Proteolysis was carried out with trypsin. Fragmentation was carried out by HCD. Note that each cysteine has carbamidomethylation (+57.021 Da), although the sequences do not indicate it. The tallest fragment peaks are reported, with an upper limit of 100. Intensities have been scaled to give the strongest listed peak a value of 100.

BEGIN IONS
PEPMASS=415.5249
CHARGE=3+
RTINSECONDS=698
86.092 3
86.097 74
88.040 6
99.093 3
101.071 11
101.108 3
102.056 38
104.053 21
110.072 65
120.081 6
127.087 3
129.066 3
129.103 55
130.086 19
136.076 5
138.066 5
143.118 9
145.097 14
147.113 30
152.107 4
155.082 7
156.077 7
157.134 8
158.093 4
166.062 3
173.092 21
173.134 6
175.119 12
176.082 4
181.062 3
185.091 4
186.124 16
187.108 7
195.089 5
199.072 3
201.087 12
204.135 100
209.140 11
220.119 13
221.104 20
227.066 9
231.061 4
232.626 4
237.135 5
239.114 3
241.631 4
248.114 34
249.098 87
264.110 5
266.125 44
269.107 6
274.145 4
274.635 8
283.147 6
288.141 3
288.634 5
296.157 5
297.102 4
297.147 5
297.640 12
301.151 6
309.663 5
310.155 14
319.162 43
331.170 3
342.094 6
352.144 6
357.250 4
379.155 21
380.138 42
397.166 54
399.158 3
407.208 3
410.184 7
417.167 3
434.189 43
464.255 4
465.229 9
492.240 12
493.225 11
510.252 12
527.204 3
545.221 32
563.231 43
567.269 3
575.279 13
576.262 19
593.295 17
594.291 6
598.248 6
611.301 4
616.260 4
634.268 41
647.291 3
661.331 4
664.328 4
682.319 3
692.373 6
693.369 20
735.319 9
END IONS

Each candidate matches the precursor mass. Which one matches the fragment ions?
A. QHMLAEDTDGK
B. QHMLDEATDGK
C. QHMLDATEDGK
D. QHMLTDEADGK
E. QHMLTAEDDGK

Answer: E
Matched b and y ions by option: 7 for A, 7 for B, 7 for C, 9 for D and 11 for E.

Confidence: 0.99
Annotation: {"y1": 147.113, "y2": 204.135, "y3": 319.162, "y4": 434.189, "y5": 563.231, "y6": 634.268, "y7": 735.319, "b2": 266.125, "b3": 397.166, "b4": 510.252, "b5": 611.301, "y1-18": 129.103, "y1-17": 130.086, "y2-18": 186.124, "y2-17": 187.108, "y3-18": 301.151, "y5-18": 545.221, "y6-18": 616.260, "b2-18": 248.114, "b2-17": 249.098, "b3-18": 379.155, "b3-17": 380.138, "b4-18": 492.240, "b4-17": 493.225, "b5-18^2": 297.147, "b5-17^2": 297.640, "b6-18": 664.328, "a1": 101.071, "int. TA-28": 145.097, "int. TA-18": 155.082, "int. TA": 173.092, "int. AE": 201.087, "int. DD": 231.061, "int. HM": 269.107, "imm. L/I": 86.097, "imm. D": 88.040, "imm. K": 101.108, "imm. E": 102.056, "imm. M": 104.053, "imm. H": 110.072}